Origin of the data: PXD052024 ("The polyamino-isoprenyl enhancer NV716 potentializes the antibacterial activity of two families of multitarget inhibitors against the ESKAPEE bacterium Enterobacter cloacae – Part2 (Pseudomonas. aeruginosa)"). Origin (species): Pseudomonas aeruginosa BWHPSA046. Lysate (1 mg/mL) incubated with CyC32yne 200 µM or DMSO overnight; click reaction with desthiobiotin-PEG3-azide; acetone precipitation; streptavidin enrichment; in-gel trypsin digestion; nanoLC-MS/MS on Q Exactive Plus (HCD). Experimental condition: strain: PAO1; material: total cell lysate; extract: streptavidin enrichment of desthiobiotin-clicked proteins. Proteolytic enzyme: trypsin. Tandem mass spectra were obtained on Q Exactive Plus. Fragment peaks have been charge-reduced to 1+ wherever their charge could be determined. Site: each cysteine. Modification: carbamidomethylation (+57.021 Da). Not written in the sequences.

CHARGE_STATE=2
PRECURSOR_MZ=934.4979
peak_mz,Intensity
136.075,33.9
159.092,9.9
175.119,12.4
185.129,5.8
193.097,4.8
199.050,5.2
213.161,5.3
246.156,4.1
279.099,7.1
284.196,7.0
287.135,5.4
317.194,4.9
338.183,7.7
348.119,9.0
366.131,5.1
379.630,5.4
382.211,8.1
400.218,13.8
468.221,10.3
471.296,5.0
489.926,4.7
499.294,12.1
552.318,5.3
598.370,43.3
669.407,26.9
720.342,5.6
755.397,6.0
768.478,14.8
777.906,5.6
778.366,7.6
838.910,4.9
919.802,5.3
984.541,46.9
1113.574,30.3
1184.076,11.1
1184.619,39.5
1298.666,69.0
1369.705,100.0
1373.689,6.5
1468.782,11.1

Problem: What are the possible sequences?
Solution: ALGSAVANAESEVAPLAAAR [very high, 99%]

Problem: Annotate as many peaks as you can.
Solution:
y1: 175.119
b2: 185.129
y2: 246.156
y3: 317.194
b5-H2O: 382.211
b5: 400.218
a6: 471.296
b6: 499.294
b7-H2O: 552.318
y6: 598.370
y7: 669.407
b9: 755.397
y8: 768.478
y10: 984.541
y11: 1113.574
y12: 1184.619
y13: 1298.666
y14: 1369.705
y15: 1468.782